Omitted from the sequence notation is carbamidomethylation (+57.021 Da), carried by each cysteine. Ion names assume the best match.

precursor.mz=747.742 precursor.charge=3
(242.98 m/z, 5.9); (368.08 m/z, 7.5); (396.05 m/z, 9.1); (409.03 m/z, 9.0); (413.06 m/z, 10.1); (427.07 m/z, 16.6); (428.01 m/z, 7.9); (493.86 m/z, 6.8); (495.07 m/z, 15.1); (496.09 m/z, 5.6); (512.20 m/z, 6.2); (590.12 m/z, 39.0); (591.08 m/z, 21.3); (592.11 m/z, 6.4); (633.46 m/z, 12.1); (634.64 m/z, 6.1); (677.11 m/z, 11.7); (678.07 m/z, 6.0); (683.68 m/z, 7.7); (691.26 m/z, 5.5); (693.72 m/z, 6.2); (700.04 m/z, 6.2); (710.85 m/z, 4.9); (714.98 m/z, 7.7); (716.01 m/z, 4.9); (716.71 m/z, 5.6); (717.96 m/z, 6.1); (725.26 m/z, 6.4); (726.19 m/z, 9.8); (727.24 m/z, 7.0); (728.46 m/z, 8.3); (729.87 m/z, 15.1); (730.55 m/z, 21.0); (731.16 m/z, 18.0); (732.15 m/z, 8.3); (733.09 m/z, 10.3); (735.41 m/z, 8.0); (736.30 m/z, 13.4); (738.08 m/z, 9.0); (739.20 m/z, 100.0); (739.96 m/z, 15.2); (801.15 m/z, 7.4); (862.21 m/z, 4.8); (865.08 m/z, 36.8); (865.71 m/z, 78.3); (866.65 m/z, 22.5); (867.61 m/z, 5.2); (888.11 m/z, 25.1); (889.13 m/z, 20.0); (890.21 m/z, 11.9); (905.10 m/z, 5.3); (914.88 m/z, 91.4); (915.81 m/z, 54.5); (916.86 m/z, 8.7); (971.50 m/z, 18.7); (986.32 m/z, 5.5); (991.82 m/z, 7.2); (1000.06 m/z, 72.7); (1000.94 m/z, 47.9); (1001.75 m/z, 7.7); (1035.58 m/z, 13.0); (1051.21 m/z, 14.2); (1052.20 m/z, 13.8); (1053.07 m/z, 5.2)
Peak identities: 242.98 -> b3, 413.06 -> b5, 493.86 -> y10++, 512.20 -> b6, 677.11 -> b13++, 735.41 -> y14++, 865.71 -> y16++, 914.88 -> y17++, 971.50 -> y18++, 1000.06 -> y19++, 1035.58 -> y20++
Sequence: NGAGLVPYELLKPTSEPGVTAK
Chance of being right: 90%
Competing matches: none found
Chemical formula: C101H165N25O32; Order taken from the database: N1-G2, P7-Y8, E9-K12, T14-K22

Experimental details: Protease for the digest: trypsin. Fragmentation type: CID. Low-resolution MS/MS; allow 0.5 m/z on fragment masses.